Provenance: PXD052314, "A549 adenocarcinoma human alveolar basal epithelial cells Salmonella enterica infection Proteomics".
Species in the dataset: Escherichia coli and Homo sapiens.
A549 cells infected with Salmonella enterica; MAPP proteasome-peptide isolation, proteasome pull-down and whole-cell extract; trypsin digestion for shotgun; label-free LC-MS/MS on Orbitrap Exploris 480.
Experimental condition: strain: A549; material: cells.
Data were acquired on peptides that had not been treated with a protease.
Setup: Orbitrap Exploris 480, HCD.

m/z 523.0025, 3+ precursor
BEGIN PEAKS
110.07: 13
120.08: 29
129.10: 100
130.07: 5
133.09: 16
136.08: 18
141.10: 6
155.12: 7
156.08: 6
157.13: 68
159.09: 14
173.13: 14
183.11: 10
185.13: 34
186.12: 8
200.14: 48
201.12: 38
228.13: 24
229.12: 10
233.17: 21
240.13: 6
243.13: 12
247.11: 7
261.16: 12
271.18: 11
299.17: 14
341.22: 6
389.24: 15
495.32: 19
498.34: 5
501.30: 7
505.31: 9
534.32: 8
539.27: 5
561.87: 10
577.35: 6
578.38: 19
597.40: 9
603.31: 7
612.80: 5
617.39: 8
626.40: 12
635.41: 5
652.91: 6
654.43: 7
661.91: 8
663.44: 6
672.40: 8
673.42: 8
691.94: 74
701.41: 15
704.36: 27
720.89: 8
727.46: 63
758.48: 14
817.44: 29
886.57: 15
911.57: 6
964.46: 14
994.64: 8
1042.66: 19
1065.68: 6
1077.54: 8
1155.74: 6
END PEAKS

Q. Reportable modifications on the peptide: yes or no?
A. No.

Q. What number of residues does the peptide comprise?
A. It has 16 residues.

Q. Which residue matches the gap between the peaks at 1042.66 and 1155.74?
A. Peak-to-peak difference 113.08; matches leucine or isoleucine (L/I), residue mass 113.08.

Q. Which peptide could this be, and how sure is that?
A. LAGGIIGVKGAKIKEL - firm

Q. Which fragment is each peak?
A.
691.94 y14++
157.13 a2
727.46 y15++
185.13 b2
228.13 int. GGI
1042.66 y10
578.38 y11++
389.24 y3
886.57 y8
758.48 y7
299.17 b4
243.13 y2-H2O
271.18 a4
654.43 y13-H2O++
341.22 int. GGII
1155.74 y11
1065.68 b12

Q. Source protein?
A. Heterogeneous nuclear ribonucleoprotein K (HNRNPK, P61978, Homo sapiens), residues 155 to 170.